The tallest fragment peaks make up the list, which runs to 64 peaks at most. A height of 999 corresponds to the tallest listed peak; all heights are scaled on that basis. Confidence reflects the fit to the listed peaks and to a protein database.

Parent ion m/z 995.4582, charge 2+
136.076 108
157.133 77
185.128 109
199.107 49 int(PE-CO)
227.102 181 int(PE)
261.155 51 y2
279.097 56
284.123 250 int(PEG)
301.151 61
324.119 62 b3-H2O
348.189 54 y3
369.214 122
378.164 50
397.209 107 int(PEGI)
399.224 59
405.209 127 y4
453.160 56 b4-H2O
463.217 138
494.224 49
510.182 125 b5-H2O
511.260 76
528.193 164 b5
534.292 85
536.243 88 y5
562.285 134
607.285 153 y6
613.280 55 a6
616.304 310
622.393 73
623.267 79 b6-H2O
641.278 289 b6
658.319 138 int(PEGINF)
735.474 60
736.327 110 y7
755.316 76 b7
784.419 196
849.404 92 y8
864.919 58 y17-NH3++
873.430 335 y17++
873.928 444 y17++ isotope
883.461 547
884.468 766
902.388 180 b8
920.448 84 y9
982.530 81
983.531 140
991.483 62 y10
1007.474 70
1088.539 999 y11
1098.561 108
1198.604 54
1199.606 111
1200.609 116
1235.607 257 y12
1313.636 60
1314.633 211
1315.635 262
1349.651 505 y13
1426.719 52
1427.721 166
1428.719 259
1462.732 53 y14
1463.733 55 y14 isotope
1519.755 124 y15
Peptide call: EDPEGINFPAALEAMGSNK, highly likely
Calculated monoisotopic mass: 1988.9150 Da
Intensity explained: 53%
Backbone bonds with an ion: 15 of 18
Neutral mass: 1988.902 Da
Stretches of unproven order: E1-D2, P3-E4, N18-K19
Looks chimeric with: ALYDVLDTDVPGLPQSER, charge 2, m/z 994.50; its peaks: b2 185.128, b4 463.217, b5 562.285, y5 616.304, y8 883.461, y9 982.530, y11 1198.604, y12 1313.636, y13 1426.719

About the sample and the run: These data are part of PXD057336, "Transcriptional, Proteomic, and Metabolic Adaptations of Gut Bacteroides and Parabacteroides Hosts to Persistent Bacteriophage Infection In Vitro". Proteins were digested with trypsin. Instrument and fragmentation method: Orbitrap Exploris 480, HCD.